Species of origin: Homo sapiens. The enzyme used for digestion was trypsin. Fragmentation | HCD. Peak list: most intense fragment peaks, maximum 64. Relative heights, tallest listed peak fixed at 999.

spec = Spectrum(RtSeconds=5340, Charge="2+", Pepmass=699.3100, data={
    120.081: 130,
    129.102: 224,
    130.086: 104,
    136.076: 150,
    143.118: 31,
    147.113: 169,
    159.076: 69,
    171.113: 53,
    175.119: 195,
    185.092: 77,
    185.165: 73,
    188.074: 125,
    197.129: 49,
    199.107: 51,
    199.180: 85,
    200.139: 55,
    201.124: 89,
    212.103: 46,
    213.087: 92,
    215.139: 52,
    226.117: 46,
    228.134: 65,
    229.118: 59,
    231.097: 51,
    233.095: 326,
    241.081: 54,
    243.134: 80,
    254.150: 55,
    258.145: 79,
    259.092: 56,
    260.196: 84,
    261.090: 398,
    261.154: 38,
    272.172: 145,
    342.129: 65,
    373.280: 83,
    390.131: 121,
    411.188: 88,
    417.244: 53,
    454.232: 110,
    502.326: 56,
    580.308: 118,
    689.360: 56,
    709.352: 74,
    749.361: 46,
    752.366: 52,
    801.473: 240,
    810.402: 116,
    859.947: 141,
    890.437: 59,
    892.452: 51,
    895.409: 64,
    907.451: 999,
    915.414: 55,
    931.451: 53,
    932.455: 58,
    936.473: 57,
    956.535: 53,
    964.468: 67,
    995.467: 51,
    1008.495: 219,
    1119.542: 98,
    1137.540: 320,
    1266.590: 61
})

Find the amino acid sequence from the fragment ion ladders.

Given a precursor m/z of 699.3100 and a charge of 2+, the neutral mass equals 1396.605 Da.

y series, read from the C-terminus, beginning at water plus a proton (19.018):
y1 175.119: +156.101 = R
y3 417.244: +242.125 = possibly E + L/I, or K + N (order not shown)
y4 580.308: +163.064 = Y
y5 709.352: +129.044 = E
y6 810.402: +101.050 = T
y7 907.451: +97.049 = P
y8 1008.495: +101.044 = T
y9 1137.540: +129.045 = E
y10 1266.590: +129.050 = E
From the final y ion to the whole peptide (MH+): 131.02 = M

b series (read from the N-terminus; start 1.007, a proton):
b2 261.090: +260.083 = possibly E + M (order not shown)
b3 390.131: +129.041 = E

Result: MEETPTEY<242.125>R, incomplete where a mass is shown.

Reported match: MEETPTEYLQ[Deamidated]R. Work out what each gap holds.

- LQ[Deamidated]: calculated 242.127, observed 242.125
The whole peptide comes to 1396.618 Da, against 1396.605 measured.

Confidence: confident
Ion assignments:
  907.45 y7
  261.09 b2
  233.10 a2
  1137.54 y9
  1008.50 y8
  175.12 y1
  136.08 imm Y
  390.13 b3
  580.31 y4
  810.40 y6
  454.23 y7 2+
  1119.54 y9-H2O
  213.09 int. ET-H2O
  243.13 int. LQ[Deamidated]
  709.35 y5
  1266.59 y10
  890.44 y7-NH3
  259.09 int. EE
  241.08 int. EE-H2O
  171.11 int. TP-CO
  417.24 y3
  215.14 int. LQ[Deamidated]-CO
  231.10 int. ET
  199.11 int. TP